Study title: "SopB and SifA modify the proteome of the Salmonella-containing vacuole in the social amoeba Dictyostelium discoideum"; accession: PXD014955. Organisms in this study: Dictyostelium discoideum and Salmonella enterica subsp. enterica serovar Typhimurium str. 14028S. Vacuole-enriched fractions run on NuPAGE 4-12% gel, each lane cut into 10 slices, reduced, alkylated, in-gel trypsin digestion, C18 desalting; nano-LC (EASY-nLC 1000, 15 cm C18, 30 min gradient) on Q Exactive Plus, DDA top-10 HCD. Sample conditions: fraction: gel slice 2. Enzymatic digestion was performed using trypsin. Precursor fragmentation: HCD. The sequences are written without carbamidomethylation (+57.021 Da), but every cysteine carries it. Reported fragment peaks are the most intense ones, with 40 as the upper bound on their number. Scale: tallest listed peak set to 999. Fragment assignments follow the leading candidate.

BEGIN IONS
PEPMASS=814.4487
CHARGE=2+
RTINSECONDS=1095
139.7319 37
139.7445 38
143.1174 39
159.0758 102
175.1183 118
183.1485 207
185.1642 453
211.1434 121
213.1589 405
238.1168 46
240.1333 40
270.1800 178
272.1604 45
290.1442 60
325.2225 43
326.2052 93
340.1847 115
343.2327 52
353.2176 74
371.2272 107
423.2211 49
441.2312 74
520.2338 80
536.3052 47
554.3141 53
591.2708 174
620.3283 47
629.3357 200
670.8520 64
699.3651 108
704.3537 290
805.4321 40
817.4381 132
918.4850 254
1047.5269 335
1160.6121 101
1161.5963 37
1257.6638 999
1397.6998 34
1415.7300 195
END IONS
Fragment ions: {"175.1183": "y1+", "290.1442": "y2+", "520.2338": "y4+", "591.2708": "y5+", "704.3537": "y6+", "817.4381": "y7+", "918.4850": "y8+", "1047.5269": "y9+", "1160.6121": "y10+", "1257.6638": "y11+", "629.3357": "y11++", "1415.7300": "y13+", "213.1589": "b2+", "270.1800": "b3+", "371.2272": "b4+", "620.3283": "y11-H2O++", "670.8520": "y12-H2O++", "699.3651": "y13-H2O++", "353.2176": "b4-H2O+", "185.1642": "a2+", "343.2327": "a4+", "805.4321": "p-H2O++", "159.0758": "internal GT", "183.1485": "internal PI-CO", "211.1434": "internal PI", "272.1604": "internal LGT", "340.1847": "internal PIE", "441.2312": "internal TPIE", "554.3141": "internal PIETI"}
Candidates, best first:
#1 VLGTPIETIIATEDR	0.99
Elemental formula: C71H122N18O25; Intensity explained: 91%; Bond coverage: 12 of 14; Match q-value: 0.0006; From protein: Multifunctional protein pyr1-3 (pyr1-3, P20054); Location: 512-526